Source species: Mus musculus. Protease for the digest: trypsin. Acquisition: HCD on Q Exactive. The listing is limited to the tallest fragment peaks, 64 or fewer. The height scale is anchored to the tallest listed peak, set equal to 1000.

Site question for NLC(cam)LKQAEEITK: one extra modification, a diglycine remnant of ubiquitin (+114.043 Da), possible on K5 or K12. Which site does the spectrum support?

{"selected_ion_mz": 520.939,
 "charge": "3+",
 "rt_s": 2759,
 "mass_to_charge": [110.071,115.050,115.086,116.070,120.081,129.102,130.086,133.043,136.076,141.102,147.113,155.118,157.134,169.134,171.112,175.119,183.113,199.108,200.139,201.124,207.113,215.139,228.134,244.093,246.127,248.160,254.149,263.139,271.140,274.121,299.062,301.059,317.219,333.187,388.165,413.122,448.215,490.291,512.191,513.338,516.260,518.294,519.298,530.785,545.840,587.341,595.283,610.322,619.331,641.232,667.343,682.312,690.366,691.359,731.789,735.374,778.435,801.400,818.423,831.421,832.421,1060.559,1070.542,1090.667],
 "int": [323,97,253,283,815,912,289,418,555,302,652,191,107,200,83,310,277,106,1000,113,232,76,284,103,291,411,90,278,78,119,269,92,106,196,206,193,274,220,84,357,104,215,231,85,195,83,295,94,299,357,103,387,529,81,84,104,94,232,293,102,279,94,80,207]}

Localized to K5: NLC(cam)LK(gg)QAEEITK. The site that agrees with y1 at 147.113, y2 at 248.160 and y6 at 690.366 is K5 and not K12.

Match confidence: very strong
Matched peaks: 147.113: y1 | 248.160: y2 | 490.291: y4 | 619.331: y5 | 690.366: y6 | 818.423: y7 | 1060.559: y8 | 530.785: y8^2 | 667.343: y10^2 | 228.134: b2 | 388.165: b3 | 129.102: y1-18 | 130.086: y1-17 | 116.070: y2-17^2 | 801.400: y7-17 | 200.139: a2 | 516.260: int(C(cam)LK(gg)) | 133.043: immonium C(cam)